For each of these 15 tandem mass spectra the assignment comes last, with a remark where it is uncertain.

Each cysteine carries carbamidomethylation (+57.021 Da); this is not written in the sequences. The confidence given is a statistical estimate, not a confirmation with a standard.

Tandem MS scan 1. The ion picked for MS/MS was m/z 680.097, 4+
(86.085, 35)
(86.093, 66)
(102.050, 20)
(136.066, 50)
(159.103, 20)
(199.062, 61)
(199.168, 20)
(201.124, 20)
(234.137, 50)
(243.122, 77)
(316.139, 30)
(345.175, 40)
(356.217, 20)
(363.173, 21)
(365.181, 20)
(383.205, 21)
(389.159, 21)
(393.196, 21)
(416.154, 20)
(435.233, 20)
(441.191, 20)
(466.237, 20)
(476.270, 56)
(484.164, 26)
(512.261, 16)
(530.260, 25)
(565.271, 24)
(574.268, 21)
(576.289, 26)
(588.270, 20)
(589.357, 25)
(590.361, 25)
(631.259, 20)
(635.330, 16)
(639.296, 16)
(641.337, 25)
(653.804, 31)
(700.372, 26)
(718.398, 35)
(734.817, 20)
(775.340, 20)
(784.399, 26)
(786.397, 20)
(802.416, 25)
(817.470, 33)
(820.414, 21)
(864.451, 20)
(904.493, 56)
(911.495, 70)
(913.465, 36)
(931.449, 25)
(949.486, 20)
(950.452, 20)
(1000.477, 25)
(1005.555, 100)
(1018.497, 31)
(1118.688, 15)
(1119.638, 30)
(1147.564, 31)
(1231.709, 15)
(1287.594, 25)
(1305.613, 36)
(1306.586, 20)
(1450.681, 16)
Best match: EAVVHGLNESEASYLITSVELLESK
Confidence: good
Fragment matches: 345.18 (y3-H2O), 356.22 (ELL internal), 466.24 (b9-H2O^2), 476.27 (y4), 574.27 (b11-H2O^2), 589.36 (y5), 653.80 (b13-NH3^2), 718.40 (y6), 802.42 (b8-H2O), 817.47 (y7), 904.49 (y8), 931.45 (b9-H2O), 949.49 (b9), 1005.56 (y9), 1018.50 (b10-H2O), 1231.71 (y11), 1305.61 (b13-H2O), 1306.59 (b13-NH3)

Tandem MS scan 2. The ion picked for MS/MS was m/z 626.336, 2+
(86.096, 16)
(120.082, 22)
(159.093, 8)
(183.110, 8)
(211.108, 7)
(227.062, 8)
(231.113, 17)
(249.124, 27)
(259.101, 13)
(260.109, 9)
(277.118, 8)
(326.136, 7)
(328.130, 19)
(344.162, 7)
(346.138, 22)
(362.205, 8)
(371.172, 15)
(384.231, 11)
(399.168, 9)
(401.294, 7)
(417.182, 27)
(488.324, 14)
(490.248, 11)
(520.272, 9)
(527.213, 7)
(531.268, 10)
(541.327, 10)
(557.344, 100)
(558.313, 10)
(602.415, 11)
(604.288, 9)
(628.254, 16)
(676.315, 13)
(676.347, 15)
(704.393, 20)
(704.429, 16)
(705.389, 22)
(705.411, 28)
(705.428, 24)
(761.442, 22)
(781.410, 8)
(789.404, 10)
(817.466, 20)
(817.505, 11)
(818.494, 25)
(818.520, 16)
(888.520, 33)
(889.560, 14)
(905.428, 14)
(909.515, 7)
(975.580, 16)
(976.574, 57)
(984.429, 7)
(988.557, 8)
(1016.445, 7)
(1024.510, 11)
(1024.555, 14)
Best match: EFSALFPLTAR
Confidence: good
Fragment matches: 86.10 (immonium L/I), 120.08 (immonium F), 249.12 (a2), 277.12 (b2), 346.14 (b3-H2O), 417.18 (b4-H2O), 557.34 (y5), 817.51 (y7), 888.52 (y8), 975.58 (y9)

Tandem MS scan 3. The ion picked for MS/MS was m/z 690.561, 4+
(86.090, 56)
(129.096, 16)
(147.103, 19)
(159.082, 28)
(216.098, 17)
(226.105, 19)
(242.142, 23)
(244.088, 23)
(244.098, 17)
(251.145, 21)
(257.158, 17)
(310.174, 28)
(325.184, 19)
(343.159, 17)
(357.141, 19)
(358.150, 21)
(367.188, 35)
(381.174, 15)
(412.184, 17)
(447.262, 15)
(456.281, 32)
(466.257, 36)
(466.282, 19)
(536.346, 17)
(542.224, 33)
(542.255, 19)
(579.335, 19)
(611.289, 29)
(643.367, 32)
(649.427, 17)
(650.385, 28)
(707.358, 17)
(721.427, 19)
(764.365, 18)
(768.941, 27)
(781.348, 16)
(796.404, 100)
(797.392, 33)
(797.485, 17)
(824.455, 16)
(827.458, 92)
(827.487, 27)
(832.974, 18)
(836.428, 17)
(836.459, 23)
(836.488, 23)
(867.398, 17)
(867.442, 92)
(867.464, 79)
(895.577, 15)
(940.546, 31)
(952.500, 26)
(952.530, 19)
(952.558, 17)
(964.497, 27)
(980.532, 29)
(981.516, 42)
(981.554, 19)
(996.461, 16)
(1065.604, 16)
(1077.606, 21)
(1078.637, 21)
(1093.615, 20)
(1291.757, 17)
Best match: (ac)-AGWNAYIDNLMADGTCQDAAIVGYK
Confidence: good
Fragment matches: 310.17 (y2), 367.19 (y3), 466.26 (y4), 542.22 (b5), 579.34 (y5), 650.39 (y6), 721.43 (y7), 836.46 (y8), 964.50 (y9)

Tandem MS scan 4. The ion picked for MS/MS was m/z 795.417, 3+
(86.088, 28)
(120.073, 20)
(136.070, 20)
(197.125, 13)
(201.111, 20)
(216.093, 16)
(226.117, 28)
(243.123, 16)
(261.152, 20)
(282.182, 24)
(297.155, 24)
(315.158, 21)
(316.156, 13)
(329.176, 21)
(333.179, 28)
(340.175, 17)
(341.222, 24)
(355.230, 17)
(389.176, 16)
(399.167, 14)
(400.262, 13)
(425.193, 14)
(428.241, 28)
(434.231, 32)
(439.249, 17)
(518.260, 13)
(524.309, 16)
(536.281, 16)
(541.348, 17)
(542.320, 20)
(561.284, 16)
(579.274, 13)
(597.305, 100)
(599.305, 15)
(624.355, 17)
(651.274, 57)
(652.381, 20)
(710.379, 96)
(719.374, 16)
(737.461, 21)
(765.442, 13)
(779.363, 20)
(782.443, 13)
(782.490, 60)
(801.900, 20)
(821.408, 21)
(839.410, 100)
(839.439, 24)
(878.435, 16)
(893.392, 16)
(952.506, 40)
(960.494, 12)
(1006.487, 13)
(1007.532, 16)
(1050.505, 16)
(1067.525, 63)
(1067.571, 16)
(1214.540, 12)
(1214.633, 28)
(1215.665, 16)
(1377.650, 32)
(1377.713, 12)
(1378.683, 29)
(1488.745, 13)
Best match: VTNLLQLPQYFDLEIYTTGR
Confidence: good
Fragment matches: 297.16 (b3-H2O), 316.16 (y3-NH3), 355.23 (LLQ internal), 434.23 (y4), 524.31 (b5-NH3), 597.31 (y5), 599.31 (y10-NH3^2), 651.27 (PQYFD internal), 710.38 (y6), 765.44 (b7-NH3), 782.49 (b7), 801.90 (y13^2), 821.41 (y7-H2O), 839.44 (y7), 952.51 (y8), 1050.51 (y9-NH3), 1067.53 (y9), 1377.65 (y11)

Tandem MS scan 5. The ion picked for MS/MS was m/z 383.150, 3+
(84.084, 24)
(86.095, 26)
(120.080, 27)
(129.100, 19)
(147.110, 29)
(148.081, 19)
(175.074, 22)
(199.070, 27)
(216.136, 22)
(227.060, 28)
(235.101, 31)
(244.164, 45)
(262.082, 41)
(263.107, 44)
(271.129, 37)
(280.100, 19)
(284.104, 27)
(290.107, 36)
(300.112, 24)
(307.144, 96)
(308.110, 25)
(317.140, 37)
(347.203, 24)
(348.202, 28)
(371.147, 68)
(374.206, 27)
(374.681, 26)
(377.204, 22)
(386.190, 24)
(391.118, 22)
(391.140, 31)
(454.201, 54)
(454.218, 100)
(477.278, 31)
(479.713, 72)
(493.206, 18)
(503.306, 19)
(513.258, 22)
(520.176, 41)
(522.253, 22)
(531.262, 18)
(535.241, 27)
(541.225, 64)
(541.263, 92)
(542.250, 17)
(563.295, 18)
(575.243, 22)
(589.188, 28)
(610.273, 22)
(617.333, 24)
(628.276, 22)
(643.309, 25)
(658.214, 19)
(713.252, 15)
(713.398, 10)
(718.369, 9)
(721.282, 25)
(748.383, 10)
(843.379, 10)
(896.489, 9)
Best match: TCEESSFCK
Confidence: good
Fragment matches: 120.08 (immonium F), 262.08 (b2), 271.13 (y4^2), 307.14 (y2), 454.22 (y3), 520.18 (b4), 589.19 (b5-H2O), 610.27 (y5-H2O), 628.28 (y5)

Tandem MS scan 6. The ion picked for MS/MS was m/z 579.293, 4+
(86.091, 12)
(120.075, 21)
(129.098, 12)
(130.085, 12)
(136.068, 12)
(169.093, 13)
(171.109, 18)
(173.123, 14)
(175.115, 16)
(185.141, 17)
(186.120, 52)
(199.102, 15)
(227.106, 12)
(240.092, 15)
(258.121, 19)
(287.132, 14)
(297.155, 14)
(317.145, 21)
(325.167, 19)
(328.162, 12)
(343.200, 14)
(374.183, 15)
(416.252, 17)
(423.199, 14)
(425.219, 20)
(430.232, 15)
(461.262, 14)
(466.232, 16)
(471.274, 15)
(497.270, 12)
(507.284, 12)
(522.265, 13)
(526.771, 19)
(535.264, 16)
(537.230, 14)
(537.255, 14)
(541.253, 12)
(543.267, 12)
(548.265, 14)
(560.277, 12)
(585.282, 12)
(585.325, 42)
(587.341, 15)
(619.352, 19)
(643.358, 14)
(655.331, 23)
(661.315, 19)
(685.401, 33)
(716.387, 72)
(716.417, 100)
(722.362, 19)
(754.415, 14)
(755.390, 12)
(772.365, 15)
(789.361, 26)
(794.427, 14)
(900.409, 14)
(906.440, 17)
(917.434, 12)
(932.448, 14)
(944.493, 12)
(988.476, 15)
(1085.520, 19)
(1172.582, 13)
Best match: LGSTAPQVLSTSSPAQQAENEAK
Confidence: good
Fragment matches: 130.09 (y1-NH3), 171.11 (b2), 287.13 (y5-NH3^2), 430.23 (b5), 543.27 (y10^2), 655.33 (b7), 661.32 (y6), 754.42 (b8), 772.37 (y15-NH3^2), 789.36 (y7), 900.41 (y8-NH3), 917.43 (y8), 988.48 (y9), 1085.52 (y10)

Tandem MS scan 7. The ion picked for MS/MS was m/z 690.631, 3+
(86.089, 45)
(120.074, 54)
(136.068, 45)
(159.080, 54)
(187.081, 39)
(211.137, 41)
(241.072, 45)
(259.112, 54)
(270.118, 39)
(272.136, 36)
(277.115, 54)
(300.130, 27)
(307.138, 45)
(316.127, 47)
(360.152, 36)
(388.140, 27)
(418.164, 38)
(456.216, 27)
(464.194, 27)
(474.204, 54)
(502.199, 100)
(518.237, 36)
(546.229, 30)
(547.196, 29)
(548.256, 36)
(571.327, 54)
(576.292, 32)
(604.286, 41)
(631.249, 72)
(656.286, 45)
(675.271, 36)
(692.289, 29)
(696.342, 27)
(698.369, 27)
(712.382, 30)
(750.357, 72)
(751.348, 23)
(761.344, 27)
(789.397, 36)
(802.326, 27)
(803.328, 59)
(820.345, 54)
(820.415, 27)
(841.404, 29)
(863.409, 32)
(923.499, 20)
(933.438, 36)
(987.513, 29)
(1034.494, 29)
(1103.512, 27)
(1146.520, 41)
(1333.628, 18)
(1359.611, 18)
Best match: (pyro)-QGFWEEFETLQQQECK
Confidence: good
Fragment matches: 307.14 (y2), 316.13 (b3), 418.16 (y3-H2O), 502.20 (b4), 546.23 (y4-H2O), 631.25 (b5), 675.27 (y5-NH3), 692.29 (y5), 803.33 (y6-NH3), 820.35 (y6), 933.44 (y7), 1034.49 (y8), 1146.52 (y9-NH3)

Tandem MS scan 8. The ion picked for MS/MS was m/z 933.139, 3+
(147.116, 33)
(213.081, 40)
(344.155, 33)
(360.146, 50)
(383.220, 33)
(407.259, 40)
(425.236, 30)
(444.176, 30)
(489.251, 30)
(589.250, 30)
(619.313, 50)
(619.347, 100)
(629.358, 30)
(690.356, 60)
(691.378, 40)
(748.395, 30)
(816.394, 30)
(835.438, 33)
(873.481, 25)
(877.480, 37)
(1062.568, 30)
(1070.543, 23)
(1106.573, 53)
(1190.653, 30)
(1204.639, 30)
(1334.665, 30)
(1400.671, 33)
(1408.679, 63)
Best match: SLKPFDFILDNVGGSTETWAPDFLK
Confidence: good
Fragment matches: 407.26 (y3), 489.25 (y8^2), 619.35 (y5), 835.44 (b7), 1106.57 (y9), 1408.68 (y13)

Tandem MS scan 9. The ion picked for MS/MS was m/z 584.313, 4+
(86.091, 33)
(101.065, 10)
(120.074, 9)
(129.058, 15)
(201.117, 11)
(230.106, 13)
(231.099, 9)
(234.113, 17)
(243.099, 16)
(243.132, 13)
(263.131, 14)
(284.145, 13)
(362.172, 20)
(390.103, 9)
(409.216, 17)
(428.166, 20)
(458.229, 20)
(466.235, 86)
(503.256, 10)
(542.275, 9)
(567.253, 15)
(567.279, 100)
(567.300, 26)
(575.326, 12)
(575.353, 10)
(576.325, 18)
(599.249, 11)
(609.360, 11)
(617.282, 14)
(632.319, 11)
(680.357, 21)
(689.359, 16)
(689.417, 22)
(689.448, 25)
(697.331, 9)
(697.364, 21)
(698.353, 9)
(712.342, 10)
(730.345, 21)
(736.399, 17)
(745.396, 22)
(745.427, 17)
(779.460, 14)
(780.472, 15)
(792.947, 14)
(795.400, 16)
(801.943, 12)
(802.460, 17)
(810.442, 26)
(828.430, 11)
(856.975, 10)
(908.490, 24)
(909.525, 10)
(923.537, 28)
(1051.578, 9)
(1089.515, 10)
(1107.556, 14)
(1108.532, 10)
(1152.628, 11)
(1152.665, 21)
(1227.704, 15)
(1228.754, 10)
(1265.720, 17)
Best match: GANFLTQILLRPGASDLTGSFR
Confidence: good
Fragment matches: 284.15 (y5^2), 409.22 (y3), 466.24 (y4), 503.26 (b5), 567.28 (y5), 632.32 (y12^2), 680.36 (y6), 736.40 (y14-H2O^2), 745.40 (y14^2), 792.95 (y15-H2O^2), 795.40 (y7), 801.94 (y15^2), 856.98 (y16-H2O^2), 1089.52 (y11-H2O), 1227.70 (b11)

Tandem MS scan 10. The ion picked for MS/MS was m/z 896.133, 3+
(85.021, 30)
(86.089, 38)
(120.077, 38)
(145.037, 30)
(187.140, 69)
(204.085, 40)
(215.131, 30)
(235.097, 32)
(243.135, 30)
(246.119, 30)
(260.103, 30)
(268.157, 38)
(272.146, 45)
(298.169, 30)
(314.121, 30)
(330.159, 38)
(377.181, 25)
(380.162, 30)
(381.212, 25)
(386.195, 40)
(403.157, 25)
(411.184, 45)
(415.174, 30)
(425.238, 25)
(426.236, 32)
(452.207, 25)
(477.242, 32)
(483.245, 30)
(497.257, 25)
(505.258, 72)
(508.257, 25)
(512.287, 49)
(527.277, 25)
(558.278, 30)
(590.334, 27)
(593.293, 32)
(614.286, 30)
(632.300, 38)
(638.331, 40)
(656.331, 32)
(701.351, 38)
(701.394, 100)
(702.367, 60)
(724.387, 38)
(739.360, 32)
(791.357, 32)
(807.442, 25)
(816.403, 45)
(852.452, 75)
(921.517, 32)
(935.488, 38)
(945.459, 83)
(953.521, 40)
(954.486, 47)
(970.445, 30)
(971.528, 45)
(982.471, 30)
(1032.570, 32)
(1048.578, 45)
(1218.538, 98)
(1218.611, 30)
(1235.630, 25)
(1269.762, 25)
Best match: TLGANAQTLTLLATVCLEDPVTQEK
Confidence: good
Fragment matches: 426.24 (PVTQ internal), 505.26 (y4), 638.33 (b7-H2O), 656.33 (b7), 701.39 (y6), 739.36 (b8-H2O), 816.40 (y7), 852.45 (b9-H2O), 945.46 (y8), 953.52 (b10-H2O), 954.49 (b10-NH3), 971.53 (b10)

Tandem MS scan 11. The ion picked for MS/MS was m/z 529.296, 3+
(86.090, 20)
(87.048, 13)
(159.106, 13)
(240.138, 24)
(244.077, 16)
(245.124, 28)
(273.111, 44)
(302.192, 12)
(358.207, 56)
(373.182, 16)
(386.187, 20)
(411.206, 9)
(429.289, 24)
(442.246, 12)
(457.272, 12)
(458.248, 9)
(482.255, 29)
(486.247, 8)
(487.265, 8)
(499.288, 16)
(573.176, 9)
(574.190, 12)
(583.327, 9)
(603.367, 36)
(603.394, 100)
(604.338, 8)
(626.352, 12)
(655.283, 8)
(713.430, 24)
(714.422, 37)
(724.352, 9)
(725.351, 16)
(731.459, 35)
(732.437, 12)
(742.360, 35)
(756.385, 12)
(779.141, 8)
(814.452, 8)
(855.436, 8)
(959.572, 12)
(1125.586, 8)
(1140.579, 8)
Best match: TGNILQDLQPFLVK
Confidence: good
Fragment matches: 245.12 (a3), 302.19 (y5^2), 482.26 (b5-NH3), 499.29 (b5), 603.39 (y5), 714.42 (y12^2), 724.35 (b7-H2O), 725.35 (b7-NH3), 731.46 (y6), 742.36 (b7), 959.57 (y8)

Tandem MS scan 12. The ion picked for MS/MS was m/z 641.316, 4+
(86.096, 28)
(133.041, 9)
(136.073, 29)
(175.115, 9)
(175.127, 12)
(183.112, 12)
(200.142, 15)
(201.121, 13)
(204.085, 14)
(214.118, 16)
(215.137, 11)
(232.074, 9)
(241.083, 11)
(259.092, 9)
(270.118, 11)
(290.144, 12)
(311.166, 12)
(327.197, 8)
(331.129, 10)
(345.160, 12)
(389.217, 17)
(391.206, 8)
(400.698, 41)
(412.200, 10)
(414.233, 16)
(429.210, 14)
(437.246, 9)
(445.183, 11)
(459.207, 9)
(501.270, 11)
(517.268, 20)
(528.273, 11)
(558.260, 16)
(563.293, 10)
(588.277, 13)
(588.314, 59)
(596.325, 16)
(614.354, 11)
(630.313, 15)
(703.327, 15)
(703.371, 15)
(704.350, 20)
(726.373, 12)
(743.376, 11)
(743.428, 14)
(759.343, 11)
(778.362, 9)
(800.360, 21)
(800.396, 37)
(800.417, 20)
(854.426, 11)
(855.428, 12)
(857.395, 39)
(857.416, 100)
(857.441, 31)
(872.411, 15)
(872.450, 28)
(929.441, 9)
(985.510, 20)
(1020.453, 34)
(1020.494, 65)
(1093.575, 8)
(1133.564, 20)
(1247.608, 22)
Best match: ITAQSIEELCAVNLYGPDAQVDR
Confidence: firm
Fragment matches: 86.10 (immonium L/I), 214.12 (VN internal), 215.14 (b2), 232.07 (CA internal), 241.08 (EE-H2O internal), 259.09 (EE internal), 290.14 (y2), 345.16 (LCA internal), 389.22 (y3), 400.70 (y7^2), 414.23 (b4), 429.21 (y8^2), 501.27 (b5), 517.27 (y4), 588.31 (y5), 614.35 (b6), 703.33 (y6), 726.37 (b7-NH3), 800.40 (y7), 854.43 (b8-H2O), 855.43 (b8-H2O isotope), 857.42 (y8), 872.45 (b8), 985.51 (b9), 1020.49 (y9), 1133.56 (y10), 1247.61 (y11)

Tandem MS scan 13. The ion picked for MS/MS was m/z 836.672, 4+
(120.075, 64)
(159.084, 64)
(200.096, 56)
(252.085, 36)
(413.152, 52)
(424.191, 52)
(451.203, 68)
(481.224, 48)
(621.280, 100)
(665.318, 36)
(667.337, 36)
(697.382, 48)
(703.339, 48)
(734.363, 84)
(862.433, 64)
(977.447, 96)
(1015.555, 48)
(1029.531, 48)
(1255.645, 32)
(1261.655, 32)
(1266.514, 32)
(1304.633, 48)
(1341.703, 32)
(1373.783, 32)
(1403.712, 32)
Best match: SYRPAQVTWSQLPEVVELGILDQLSTEER
Confidence: tentative
Fragment matches: 621.28 (y5), 734.36 (y6), 977.45 (y8), 1304.63 (b11)

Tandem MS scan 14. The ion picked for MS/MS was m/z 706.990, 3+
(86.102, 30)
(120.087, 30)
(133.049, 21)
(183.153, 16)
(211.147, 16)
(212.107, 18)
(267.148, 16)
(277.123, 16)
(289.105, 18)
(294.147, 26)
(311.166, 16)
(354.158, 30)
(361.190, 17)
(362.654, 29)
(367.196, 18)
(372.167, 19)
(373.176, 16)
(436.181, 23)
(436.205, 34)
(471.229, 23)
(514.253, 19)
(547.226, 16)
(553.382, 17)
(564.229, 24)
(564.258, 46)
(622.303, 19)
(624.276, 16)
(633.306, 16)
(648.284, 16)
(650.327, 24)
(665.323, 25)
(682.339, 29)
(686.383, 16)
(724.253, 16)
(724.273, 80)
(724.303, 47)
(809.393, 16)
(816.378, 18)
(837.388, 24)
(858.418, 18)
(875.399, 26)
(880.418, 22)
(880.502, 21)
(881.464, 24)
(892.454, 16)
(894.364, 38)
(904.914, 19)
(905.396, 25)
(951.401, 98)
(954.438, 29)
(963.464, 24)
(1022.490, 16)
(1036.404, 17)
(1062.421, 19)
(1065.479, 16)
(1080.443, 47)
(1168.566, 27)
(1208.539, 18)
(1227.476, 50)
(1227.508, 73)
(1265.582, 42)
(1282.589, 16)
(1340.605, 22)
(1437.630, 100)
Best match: NPVSFHPLFEGGLCQTCR
Confidence: firm
Fragment matches: 212.11 (b2), 294.15 (b3-NH3), 311.17 (b3), 362.65 (y5^2), 436.21 (y3), 471.23 (VSFH internal), 547.23 (y4-NH3), 564.26 (y4), 633.31 (b12-NH3^2), 682.34 (b6), 724.27 (y5), 892.45 (b8), 904.91 (y15^2), 951.40 (y8), 954.44 (y16^2), 1022.49 (b9-NH3), 1062.42 (y9-H2O), 1080.44 (y9), 1168.57 (b10), 1208.54 (b11-NH3), 1227.51 (y10), 1265.58 (b12-NH3), 1282.59 (b12), 1340.61 (y11), 1437.63 (y12)

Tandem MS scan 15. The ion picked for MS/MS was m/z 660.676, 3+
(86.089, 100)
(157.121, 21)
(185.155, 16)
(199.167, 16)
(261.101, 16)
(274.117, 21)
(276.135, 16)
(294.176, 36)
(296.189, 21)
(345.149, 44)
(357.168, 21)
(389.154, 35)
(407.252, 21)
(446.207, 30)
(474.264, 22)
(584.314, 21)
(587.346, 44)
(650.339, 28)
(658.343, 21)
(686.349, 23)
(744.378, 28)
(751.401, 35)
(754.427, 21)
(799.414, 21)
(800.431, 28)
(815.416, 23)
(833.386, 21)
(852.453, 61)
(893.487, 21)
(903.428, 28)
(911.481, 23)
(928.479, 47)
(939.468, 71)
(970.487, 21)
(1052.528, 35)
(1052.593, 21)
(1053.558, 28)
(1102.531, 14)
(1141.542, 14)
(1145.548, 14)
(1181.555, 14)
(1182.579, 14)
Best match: ALCLDLLELSTTNEIFK
Confidence: good
Fragment matches: 294.18 (y2), 650.34 (y5), 686.35 (b6), 751.40 (y6), 852.45 (y7), 928.48 (b8), 939.47 (y8)

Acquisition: Sample from Homo sapiens. Proteolysis: trypsin. The instrument in this experiment was TripleTOF 5600.